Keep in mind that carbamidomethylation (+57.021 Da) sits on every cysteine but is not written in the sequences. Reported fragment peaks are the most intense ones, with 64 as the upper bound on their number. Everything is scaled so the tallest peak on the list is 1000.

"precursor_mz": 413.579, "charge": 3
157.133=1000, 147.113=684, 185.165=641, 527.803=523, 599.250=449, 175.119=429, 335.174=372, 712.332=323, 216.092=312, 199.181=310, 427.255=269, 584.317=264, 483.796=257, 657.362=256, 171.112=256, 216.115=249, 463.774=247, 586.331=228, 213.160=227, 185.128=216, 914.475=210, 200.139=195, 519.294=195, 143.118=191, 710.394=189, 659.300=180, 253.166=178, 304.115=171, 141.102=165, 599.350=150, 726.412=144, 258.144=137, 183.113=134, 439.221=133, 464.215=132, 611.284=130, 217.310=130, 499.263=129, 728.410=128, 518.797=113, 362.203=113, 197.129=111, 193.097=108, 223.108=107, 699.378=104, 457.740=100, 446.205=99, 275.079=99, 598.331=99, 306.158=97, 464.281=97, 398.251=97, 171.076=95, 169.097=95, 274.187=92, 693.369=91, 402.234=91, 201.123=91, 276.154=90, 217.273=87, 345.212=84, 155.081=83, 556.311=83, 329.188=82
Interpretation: ALQIRPASGPTK - confident, 99%
Mods: none
Molecular formula: C54H95N17O16
Monoisotopic mass: 1237.7143 Da
Explained intensity: 27%
Bonds covered: 6 of 11
Protein match: Treacle ribosome biosis factor 1 (TCOF1, E1BHU1)
Precursor neutral mass: 1237.715 Da
Fragment assignments: 147.113: y1+, 157.133: a2+, 185.128: b2+, 345.212: y3+, 398.251: internal QIR, 402.234: y4+, 463.774: y9++, 518.797: y10-H2O++, 519.294: y10-NH3++, 527.803: y10++, 657.362: y7+

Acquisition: Sample source (organism): Bos taurus. Sample conditions: material: anterior pituitary; treatment: high plane of nutrition; time: 21 weeks of age. Enzyme: trypsin. The measurements used Q Exactive HF as the mass spectrometer and HCD for fragmentation.